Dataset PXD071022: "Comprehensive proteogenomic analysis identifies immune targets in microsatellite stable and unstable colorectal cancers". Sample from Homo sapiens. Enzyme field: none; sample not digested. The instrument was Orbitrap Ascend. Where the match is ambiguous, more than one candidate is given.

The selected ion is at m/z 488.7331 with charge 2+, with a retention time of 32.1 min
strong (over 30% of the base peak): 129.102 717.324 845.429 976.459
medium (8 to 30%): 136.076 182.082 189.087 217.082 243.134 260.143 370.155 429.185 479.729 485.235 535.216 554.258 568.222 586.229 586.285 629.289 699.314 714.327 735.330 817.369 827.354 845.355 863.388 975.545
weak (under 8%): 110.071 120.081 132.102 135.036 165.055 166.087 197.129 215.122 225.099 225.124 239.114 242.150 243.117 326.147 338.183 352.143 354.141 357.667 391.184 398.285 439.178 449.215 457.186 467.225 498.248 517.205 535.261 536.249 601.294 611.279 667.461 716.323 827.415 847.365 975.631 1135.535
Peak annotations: Imm-H at 110.071, y1 at 132.102, y2-H2O at 243.134, b2 at 260.143, int(THS) at 326.147, int(MTH-H2O) at 352.143, int(HSE) at 354.141, int(MTH) at 370.155, b3 at 391.184, int(MTHS) at 457.186, y4-H2O at 467.225, precursor-H2O^2 at 479.729, y4 at 485.235, int(KMTH) at 498.248, y5 at 586.285, a5 at 601.294, b5-H2O at 611.279, b5 at 629.289, y6-H2O at 699.314, b6 at 716.323, y6 at 717.324, a7 at 817.369, b7-H2O at 827.354, y7-H2O at 827.415, b7 at 845.355, y7 at 845.429, precursor at 976.459
Peptide candidates: {"MKMTHSEL": "99%"}
Molecular formula: C40H69N11O13S2
Mass error: -0.1 ppm
Bond coverage: 7 of 7
Protein match: BCL-6 corepressor (BCOR, Q6W2J9)